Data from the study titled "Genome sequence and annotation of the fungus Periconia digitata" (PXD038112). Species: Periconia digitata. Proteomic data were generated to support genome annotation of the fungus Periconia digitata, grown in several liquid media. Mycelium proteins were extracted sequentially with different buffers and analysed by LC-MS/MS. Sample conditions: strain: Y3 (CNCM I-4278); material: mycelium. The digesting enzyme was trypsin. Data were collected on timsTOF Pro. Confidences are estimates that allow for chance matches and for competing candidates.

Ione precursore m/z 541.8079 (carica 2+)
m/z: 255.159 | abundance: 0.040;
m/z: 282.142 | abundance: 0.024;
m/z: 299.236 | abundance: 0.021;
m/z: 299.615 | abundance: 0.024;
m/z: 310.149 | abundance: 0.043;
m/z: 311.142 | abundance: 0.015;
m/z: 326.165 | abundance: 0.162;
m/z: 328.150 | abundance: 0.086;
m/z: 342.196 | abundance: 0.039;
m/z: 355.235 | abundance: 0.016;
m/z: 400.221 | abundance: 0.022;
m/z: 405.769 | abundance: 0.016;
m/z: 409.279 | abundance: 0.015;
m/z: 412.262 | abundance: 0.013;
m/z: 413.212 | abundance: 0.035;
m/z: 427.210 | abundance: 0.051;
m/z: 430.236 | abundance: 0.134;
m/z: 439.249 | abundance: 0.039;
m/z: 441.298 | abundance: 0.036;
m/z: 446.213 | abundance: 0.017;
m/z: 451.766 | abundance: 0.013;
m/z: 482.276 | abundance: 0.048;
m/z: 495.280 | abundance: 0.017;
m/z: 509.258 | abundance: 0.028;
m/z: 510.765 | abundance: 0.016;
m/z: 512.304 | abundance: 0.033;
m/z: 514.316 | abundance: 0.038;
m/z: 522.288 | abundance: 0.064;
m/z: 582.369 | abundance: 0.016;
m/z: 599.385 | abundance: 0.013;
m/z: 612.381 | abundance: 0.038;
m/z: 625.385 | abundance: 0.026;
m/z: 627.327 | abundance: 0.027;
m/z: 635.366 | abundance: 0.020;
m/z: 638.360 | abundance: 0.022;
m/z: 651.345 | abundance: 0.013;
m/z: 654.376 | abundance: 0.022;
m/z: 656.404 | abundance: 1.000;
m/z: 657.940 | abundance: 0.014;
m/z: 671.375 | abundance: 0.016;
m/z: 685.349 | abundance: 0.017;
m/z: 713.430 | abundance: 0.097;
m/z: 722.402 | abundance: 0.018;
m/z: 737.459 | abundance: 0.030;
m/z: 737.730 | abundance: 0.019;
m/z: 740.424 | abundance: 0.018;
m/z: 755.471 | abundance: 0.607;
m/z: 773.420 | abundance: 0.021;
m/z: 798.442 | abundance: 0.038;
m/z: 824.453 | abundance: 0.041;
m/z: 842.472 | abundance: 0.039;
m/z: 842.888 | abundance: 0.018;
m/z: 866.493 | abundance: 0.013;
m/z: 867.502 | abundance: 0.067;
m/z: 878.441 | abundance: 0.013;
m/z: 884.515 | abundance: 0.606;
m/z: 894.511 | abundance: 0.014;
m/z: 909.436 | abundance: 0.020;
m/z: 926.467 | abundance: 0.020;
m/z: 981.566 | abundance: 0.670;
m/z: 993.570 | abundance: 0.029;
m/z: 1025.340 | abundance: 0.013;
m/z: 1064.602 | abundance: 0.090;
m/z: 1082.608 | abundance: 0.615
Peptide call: TPEVLLSAPR (99%)
Modified residues: none | Molecular formula: C48H83N13O15 | Calculated mass: 1081.6132 Da | Precursor mass error: -11.0 ppm | Intensity explained: 73% | Cleavages seen: 5 of 9 | Protein: Dipeptidyl-peptidase V (PDIGIT_LOCUS1775, A0A9W4U4N3) | Protein positions: 9-18 | Organism: Periconia digitata | Order not shown by the fragments: S7-R10
Assignments:
- 656.404: y6
- 981.566: y9
- 1082.608: precursor
- 755.471: y7
- 884.515: y8
- 430.236: y4
- 328.150: b3
- 522.288: b5-H2O
- 482.276: y9-H2O 2+
- 439.249: internal PEVL
- 413.212: y4-NH3
- 737.459: y7-H2O
- 635.366: b6-H2O
- 722.402: b7-H2O